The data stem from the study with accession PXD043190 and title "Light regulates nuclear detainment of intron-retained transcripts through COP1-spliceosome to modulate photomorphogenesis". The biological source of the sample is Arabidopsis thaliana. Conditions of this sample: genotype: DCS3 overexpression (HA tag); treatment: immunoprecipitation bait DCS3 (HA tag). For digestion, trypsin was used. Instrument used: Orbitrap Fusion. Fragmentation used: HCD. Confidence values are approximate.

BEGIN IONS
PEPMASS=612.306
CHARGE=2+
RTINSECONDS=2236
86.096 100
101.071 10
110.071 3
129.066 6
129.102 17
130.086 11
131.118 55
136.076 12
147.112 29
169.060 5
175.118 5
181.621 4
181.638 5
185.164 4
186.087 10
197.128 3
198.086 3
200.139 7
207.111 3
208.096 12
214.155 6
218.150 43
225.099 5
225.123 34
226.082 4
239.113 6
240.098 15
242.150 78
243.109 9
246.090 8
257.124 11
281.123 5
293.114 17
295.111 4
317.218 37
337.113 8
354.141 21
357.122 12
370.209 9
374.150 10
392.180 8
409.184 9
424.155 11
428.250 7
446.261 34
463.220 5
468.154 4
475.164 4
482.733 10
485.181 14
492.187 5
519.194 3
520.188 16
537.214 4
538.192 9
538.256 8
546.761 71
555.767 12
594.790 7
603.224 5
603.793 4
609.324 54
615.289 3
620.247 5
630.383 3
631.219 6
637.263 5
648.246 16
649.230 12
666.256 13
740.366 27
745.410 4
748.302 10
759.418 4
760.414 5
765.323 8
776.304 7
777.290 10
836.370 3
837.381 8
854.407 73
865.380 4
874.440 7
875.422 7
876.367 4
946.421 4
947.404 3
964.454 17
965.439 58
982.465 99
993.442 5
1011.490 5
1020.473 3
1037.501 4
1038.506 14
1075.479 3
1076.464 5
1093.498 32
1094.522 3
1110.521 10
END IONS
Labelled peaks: 86.10 immonium L/I; 982.47 y8; 242.15 b2; 854.41 y7; 546.76 y9-H2O++; 965.44 y8-NH3; 609.32 y5; 218.15 y2; 317.22 y3; 225.12 b2-NH3; 446.26 y4; 1093.50 y9-NH3; 147.11 y1; 740.37 y6; 964.45 y8-H2O; 293.11 internal YE; 129.10 y1-H2O; 136.08 immonium Y; 555.77 y9++; 130.09 y1-NH3; 424.16 internal MYE; 257.12 internal QQ; 482.73 y8-H2O++; 101.07 immonium Q; 374.15 internal QNM; 1110.52 y9; 370.21 b3; 538.19 internal NMYE; 243.11 internal QN; 392.18 internal YEV; 837.38 y7-NH3; 246.09 internal NM; 428.25 y4-H2O; 200.14 y2-H2O; 214.16 a2; 463.22 internal YEVA; 537.21 internal QNMY; 603.79 precursor-NH3++; 295.11 internal MY; 615.29 b5
Rank 1: IQQNMYEVAK, 0.99
Modifications: none; Chemical formula: C53H86N14O17S; Matched intensity: 69%; Backbone bonds with an ion: 9 of 9; Observed mass: 1222.597 Da; Residues the ladder does not order: none